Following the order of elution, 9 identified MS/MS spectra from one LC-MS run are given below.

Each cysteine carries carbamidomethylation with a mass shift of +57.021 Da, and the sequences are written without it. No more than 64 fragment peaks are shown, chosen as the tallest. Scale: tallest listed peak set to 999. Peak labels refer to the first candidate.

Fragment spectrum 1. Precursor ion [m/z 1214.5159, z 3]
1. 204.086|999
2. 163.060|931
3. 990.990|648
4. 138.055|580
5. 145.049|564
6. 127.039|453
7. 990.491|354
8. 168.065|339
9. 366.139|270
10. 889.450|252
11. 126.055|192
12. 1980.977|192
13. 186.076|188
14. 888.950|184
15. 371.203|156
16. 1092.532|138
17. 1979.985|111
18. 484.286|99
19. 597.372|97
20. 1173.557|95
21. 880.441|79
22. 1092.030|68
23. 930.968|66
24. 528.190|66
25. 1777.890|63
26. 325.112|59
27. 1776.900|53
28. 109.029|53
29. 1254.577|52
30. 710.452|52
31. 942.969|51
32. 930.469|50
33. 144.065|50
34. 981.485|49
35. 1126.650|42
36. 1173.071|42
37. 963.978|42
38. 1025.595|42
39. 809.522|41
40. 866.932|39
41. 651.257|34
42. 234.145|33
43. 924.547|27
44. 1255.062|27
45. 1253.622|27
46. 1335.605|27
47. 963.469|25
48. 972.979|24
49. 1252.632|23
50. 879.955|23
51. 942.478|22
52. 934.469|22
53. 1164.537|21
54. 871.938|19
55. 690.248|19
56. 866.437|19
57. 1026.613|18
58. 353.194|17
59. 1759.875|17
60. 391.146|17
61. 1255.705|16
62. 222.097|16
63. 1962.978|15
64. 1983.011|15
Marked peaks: 138.055: ox HexNAc fragment | 144.065: ox HexNAc fragment | 168.065: ox HexNAc-2H2O | 186.076: ox HexNAc-H2O | 204.086: ox HexNAc | 234.145: y2 | 353.194: y3-H2O | 366.139: ox HexHexNAc | 371.203: y3 | 391.146: b3-H2O | 484.286: y4 | 528.190: ox Hex2HexNAc | 597.372: y5 | 651.257: b5 | 710.452: y6 | 809.522: y7 | 888.950: Y0(2+) | 889.450: Y0(2+) isotope | 924.547: y8 | 990.491: Y1(2+) | 990.990: Y1(2+) isotope | 1025.595: y9 | 1092.030: Y2(2+) | 1092.532: Y2(2+) isotope | 1126.650: y10 | 1776.900: Y0 | 1777.890: Y0 isotope | 1979.985: Y1 | 1980.977: Y1 isotope
Putative peptide: FTCN[Glycan:HexNAc2Hex9]QTTDVIIIHSK
Probability correct: 90%
Lower-ranked matches: nothing close
Cleavages seen: 9 of 14
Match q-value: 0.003

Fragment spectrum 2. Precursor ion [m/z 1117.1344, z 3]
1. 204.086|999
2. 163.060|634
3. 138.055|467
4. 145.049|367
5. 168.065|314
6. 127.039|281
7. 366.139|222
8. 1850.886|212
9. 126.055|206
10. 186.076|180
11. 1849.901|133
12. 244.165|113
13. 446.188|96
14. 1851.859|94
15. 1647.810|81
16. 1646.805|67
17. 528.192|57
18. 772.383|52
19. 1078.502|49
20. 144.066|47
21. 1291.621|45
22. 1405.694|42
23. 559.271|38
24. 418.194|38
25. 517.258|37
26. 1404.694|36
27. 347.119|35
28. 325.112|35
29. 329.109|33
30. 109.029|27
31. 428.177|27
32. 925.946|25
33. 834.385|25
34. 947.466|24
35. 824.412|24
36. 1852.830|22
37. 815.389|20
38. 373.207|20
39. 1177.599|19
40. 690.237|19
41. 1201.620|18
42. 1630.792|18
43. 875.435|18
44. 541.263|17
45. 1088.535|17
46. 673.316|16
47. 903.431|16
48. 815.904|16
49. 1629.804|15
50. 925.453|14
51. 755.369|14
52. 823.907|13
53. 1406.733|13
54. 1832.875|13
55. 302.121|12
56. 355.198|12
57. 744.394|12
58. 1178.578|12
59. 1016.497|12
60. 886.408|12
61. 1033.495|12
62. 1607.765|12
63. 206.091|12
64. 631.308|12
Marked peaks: 138.055: ox HexNAc fragment | 144.066: ox HexNAc fragment | 168.065: ox HexNAc-2H2O | 186.076: ox HexNAc-H2O | 204.086: ox HexNAc | 244.165: y2 | 329.109: b4-H2O | 347.119: b4 | 355.198: y3-H2O | 366.139: ox HexHexNAc | 373.207: y3 | 418.194: a5 | 428.177: b5-H2O | 446.188: b5 | 517.258: y5 | 528.192: ox Hex2HexNAc | 541.263: b6-H2O | 559.271: b6 | 631.308: y6 | 673.316: b7 | 744.394: y7 | 755.369: b8-NH3 | 772.383: b8 | 823.907: Y0(2+) | 824.412: Y0(2+) isotope | 875.435: y8 | 886.408: b9-NH3 | 903.431: b9 | 925.453: Y1(2+) | 925.946: Y1(2+) isotope | 1016.497: b10 | 1088.535: y10 | 1201.620: y11 | 1646.805: Y0 | 1647.810: Y0 isotope | 1849.901: Y1
Putative peptide: DSSGVINVMLN[Glycan:HexNAc2Hex8]GSEPK
Probability correct: 90%
Lower-ranked matches: nothing close
Cleavages seen: 10 of 15
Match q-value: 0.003

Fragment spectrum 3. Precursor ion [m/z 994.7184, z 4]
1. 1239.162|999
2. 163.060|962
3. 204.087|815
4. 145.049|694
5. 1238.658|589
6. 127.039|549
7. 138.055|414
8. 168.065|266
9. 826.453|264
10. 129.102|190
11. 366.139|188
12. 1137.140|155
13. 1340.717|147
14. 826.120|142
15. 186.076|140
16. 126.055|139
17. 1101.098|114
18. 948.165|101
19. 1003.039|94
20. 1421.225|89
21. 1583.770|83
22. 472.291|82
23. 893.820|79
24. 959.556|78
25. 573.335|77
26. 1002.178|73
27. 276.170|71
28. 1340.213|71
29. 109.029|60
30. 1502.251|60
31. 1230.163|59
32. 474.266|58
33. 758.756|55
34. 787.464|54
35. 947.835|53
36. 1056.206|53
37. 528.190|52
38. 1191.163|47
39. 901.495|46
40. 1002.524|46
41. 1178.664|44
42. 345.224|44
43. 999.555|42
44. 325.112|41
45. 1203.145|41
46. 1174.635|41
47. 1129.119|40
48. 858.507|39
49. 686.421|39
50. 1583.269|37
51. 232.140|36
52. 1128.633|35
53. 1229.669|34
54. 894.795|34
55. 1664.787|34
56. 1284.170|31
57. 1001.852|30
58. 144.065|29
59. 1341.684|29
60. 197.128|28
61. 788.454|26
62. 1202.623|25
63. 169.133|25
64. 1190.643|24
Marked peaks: 138.055: ox HexNAc fragment | 144.065: ox HexNAc fragment | 168.065: ox HexNAc-2H2O | 169.133: int. PV-CO | 186.076: ox HexNAc-H2O | 197.128: int. PV | 204.087: ox HexNAc | 232.140: y2 | 276.170: b2 | 345.224: y3 | 366.139: ox HexHexNAc | 472.291: b4 | 474.266: y4 | 528.190: ox Hex2HexNAc | 573.335: y5 | 686.421: y6 | 787.464: y7 | 826.120: Y1(3+) | 826.453: b7-H2O | 858.507: y8 | 893.820: Y2(3+) | 901.495: y16(2+) | 947.835: Y3(3+) | 948.165: Y3(3+) isotope | 959.556: y9 | 999.555: y18(2+) | 1001.852: Y4(3+) | 1002.178: Y4(3+) isotope | 1137.140: Y0(2+) | 1238.658: Y1(2+) | 1239.162: Y1(2+) isotope | 1340.213: Y2(2+) | 1340.717: Y2(2+) isotope | 1421.225: Y3(2+) | 1502.251: Y4(2+)
Putative peptide: KFPVPFQKEN[Glycan:HexNAc2Hex8]VTATLVELGR
Probability correct: 90%
Lower-ranked matches: nothing close
Cleavages seen: 10 of 19
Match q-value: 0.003

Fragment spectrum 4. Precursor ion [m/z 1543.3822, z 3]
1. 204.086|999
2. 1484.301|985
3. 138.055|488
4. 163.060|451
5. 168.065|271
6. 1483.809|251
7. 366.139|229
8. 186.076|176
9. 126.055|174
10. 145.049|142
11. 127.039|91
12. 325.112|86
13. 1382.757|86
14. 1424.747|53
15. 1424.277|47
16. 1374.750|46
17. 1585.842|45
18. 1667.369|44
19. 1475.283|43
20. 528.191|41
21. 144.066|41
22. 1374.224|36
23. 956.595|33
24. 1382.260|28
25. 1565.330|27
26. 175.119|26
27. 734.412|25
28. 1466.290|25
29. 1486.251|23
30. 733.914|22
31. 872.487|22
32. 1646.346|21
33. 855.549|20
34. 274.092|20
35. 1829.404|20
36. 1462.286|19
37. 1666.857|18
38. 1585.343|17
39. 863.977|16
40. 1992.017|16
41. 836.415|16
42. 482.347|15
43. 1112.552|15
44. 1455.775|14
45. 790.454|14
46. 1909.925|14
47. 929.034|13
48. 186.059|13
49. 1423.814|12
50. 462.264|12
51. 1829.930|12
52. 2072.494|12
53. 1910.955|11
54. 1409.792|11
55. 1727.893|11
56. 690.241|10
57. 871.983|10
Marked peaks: 138.055: ox HexNAc fragment | 144.066: ox HexNAc fragment | 168.065: ox HexNAc-2H2O | 175.119: y1 | 186.076: ox HexNAc-H2O | 204.086: ox HexNAc | 366.139: ox HexHexNAc | 462.264: y4 | 482.347: b4 | 528.191: ox Hex2HexNAc | 733.914: b13(2+) | 734.412: b13(2+) isotope | 790.454: b14(2+) | 855.549: b7 | 871.983: b15(2+) | 872.487: b15(2+) isotope | 956.595: b8 | 1382.260: Y0(2+) | 1382.757: Y0(2+) isotope | 1409.792: b12 | 1483.809: Y1(2+) | 1585.343: Y2(2+) | 1585.842: Y2(2+) isotope
Putative peptide: VILRPYLTPNNQGLYIFQGN[Glycan:HexNAc2Hex9]STVR
Probability correct: 90%
Lower-ranked matches: nothing close
Cleavages seen: 9 of 23
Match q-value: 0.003

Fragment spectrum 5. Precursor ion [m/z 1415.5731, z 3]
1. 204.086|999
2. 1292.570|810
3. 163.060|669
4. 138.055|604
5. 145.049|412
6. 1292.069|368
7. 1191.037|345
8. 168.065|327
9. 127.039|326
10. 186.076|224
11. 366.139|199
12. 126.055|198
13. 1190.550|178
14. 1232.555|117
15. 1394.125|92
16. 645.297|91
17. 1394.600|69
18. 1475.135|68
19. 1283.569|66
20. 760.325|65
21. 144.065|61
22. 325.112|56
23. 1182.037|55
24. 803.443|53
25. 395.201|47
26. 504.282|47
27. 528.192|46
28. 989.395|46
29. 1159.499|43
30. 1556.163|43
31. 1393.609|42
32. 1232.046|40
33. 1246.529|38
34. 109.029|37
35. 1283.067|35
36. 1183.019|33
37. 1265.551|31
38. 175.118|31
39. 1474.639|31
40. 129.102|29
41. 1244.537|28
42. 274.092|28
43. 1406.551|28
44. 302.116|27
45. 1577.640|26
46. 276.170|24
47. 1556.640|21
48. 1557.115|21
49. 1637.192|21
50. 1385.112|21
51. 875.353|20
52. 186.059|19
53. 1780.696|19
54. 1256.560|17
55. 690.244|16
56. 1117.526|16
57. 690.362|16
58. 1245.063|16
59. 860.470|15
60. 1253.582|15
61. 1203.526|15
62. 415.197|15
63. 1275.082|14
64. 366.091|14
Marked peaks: 138.055: ox HexNAc fragment | 144.065: ox HexNAc fragment | 168.065: ox HexNAc-2H2O | 175.118: y1 | 186.076: ox HexNAc-H2O | 204.086: ox HexNAc | 276.170: b2 | 302.116: int. DW | 366.139: ox HexHexNAc | 395.201: y3 | 415.197: int. LDW | 504.282: b4 | 528.192: ox Hex2HexNAc | 645.297: y5 | 690.362: b5 | 760.325: y6 | 803.443: b6 | 860.470: b7 | 875.353: y7 | 989.395: y8 | 1159.499: y10 | 1246.529: y11 | 1292.069: Y1(2+) | 1292.570: Y1(2+) isotope | 1393.609: Y2(2+) | 1406.551: y12 | 1474.639: Y3(2+) | 1475.135: Y3(2+) isotope | 1577.640: y14
Putative peptide: FKLDWLGN[Glycan:HexNAc2Hex9]CSGLNDDSYGYR
Probability correct: 90%
Lower-ranked matches: nothing close
Cleavages seen: 14 of 19
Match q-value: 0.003

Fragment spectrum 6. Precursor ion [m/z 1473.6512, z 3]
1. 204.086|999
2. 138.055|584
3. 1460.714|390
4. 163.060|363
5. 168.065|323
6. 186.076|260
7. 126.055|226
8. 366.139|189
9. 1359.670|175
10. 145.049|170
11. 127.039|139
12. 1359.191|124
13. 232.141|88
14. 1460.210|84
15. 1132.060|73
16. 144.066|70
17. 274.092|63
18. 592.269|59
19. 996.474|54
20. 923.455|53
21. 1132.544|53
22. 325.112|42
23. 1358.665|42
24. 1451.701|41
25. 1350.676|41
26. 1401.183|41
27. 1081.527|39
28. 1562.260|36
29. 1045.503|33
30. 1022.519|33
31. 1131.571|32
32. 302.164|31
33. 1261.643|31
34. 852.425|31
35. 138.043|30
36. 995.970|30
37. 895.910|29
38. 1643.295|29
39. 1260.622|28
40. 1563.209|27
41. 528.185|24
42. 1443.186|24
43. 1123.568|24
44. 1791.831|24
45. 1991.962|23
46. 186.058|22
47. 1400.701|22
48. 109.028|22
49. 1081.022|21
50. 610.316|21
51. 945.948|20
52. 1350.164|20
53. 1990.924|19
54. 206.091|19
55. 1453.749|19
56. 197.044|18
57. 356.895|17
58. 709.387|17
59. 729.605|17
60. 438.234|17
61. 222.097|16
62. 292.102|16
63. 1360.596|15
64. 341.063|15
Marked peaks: 138.055: ox HexNAc fragment | 144.066: ox HexNAc fragment | 168.065: ox HexNAc-2H2O | 186.076: ox HexNAc-H2O | 204.086: ox HexNAc | 232.141: y2 | 366.139: ox HexHexNAc | 438.234: b5-NH3 | 528.185: ox Hex2HexNAc | 592.269: y6 | 610.316: b7-NH3 | 709.387: b8-NH3 | 852.425: y8 | 895.910: y17(2+) | 923.455: y9 | 995.970: y19(2+) | 996.474: y19(2+) isotope | 1022.519: y10 | 1045.503: y20(2+) | 1081.022: y21(2+) | 1081.527: y21(2+) isotope | 1123.568: y11 | 1260.622: y12 | 1358.665: Y0(2+) | 1460.210: Y1(2+) | 1990.924: y19
Putative peptide: GGLNLTAVTVTAENDHTVAFLGTSDGR with an N-glycan of about 1703 Da, composition not settled
Probability correct: 90%
Lower-ranked matches: nothing close

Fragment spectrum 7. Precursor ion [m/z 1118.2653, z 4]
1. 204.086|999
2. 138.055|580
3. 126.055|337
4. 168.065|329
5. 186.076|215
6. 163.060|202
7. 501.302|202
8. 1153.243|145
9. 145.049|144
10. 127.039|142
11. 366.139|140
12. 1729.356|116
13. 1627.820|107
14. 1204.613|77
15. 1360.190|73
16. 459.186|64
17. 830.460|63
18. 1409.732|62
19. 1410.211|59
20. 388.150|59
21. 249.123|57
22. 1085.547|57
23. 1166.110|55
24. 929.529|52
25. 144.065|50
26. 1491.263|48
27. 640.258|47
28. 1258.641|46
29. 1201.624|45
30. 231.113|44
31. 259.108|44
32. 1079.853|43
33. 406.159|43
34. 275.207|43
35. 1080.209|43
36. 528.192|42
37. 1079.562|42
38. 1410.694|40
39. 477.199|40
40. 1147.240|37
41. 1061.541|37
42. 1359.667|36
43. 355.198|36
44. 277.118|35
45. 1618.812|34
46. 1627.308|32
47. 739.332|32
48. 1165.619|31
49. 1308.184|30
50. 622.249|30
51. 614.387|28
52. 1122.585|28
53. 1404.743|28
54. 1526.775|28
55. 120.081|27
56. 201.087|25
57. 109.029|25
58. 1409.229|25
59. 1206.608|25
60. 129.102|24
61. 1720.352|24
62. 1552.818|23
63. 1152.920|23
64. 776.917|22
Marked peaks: 120.081: imm F | 129.102: y1-H2O | 138.055: ox HexNAc fragment | 144.065: ox HexNAc fragment | 168.065: ox HexNAc-2H2O | 186.076: ox HexNAc-H2O | 201.087: int. EA | 204.086: ox HexNAc | 249.123: a2 | 259.108: b2-H2O | 275.207: y2 | 277.118: b2 | 355.198: int. PEK | 366.139: ox HexHexNAc | 388.150: b3-H2O | 406.159: b3 | 459.186: b4-H2O | 477.199: b4 | 501.302: y4 | 528.192: ox Hex2HexNAc | 614.387: y5 | 622.249: b5-H2O | 640.258: b5 | 739.332: b6 | 830.460: y7 | 929.529: y8 | 1152.920: Y1(3+) | 1165.619: y22(2+) | 1204.613: y11 | 1404.743: y13 | 1627.308: Y0(2+) | 1627.820: Y0(2+) isotope
Putative peptide: EFEAYVN[Glycan:HexNAc2Hex5]ASGEHGIVVFSLGSMVSEIPEKK
Probability correct: 90%
Lower-ranked matches: nothing close
Cleavages seen: 13 of 29
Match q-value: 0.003

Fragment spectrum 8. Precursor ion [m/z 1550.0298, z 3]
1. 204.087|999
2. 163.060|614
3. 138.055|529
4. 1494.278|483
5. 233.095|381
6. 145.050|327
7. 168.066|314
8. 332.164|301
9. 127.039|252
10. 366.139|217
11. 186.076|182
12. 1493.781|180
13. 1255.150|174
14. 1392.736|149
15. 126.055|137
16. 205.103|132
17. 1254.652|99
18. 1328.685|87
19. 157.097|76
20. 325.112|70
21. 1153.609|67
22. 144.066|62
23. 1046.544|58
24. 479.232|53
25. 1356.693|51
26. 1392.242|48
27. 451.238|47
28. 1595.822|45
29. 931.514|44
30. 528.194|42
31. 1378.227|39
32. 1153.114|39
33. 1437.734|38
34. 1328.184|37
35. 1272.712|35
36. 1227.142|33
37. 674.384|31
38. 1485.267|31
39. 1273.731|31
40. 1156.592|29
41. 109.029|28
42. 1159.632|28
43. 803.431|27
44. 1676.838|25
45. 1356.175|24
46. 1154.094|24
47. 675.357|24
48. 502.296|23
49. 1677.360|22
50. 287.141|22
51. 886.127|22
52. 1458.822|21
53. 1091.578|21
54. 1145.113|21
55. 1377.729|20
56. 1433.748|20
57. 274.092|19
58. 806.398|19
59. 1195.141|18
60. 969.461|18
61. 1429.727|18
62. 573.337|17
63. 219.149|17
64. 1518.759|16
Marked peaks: 138.055: ox HexNAc fragment | 144.066: ox HexNAc fragment | 168.066: ox HexNAc-2H2O | 186.076: ox HexNAc-H2O | 204.087: ox HexNAc | 205.103: a2 | 233.095: b2 | 332.164: b3 | 366.139: ox HexHexNAc | 451.238: a4 | 479.232: b4 | 502.296: y4 | 528.194: ox Hex2HexNAc | 573.337: y5 | 674.384: y6 | 675.357: b6 | 803.431: y7 | 806.398: b7 | 931.514: y8 | 969.461: b8 | 1046.544: y9 | 1153.114: y20(2+) | 1153.609: y20(2+) isotope | 1159.632: y10 | 1272.712: y11 | 1392.242: Y0(2+) | 1392.736: Y0(2+) isotope | 1458.822: y13 | 1493.781: Y1(2+) | 1494.278: Y1(2+) isotope
Putative peptide: TMVFPVMYLNESVLIDKETANQLK plus an N-glycan near 1865 Da; its composition is open
Probability correct: 90%
Lower-ranked matches: nothing close

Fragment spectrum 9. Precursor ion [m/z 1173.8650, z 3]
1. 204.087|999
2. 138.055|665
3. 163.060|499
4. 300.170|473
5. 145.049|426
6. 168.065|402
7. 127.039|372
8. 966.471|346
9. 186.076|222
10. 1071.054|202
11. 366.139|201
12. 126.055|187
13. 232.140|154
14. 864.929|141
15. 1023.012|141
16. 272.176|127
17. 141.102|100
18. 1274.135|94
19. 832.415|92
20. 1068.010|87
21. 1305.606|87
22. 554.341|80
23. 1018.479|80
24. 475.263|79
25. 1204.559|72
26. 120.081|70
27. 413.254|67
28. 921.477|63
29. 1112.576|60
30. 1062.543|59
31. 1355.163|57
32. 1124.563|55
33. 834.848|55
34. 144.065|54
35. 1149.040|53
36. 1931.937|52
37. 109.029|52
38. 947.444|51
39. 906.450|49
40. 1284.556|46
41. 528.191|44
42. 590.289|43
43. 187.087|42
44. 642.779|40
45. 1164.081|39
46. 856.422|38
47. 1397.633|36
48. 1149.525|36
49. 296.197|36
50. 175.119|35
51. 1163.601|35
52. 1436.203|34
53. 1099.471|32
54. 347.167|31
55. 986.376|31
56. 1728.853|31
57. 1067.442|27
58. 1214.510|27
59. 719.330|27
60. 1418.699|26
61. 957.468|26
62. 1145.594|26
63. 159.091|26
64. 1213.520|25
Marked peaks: 138.055: ox HexNAc fragment | 144.065: ox HexNAc fragment | 159.091: imm W | 168.065: ox HexNAc-2H2O | 175.119: y1 | 186.076: ox HexNAc-H2O | 204.087: ox HexNAc | 232.140: y2 | 272.176: a2 | 300.170: b2 | 347.167: y3 | 366.139: ox HexHexNAc | 413.254: b3 | 475.263: y4 | 528.191: ox Hex2HexNAc | 590.289: y5 | 719.330: y6 | 832.415: y7 | 856.422: y15-NH3(2+) | 864.929: y15(2+) | 921.477: y16(2+) | 947.444: y8 | 1018.479: y9 | 1071.054: Y0(2+) | 1204.559: y10 | 1274.135: Y2(2+) | 1305.606: y11 | 1355.163: Y3(2+) | 1418.699: y12 | 1728.853: y15
Putative peptide: LWLPVN[Glycan:HexNAc2Hex6]LTWADLEDKDGR
Probability correct: 90%
Lower-ranked matches: nothing close
Cleavages seen: 14 of 17
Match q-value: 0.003

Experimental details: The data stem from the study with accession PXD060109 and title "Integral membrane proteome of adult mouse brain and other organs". The sample material stems from Mus musculus. The sample: genotype: wild type; material: intestine; extract: integral membrane fraction (carbonate-extracted); time: adult. Proteins were subjected to digestion with trypsin.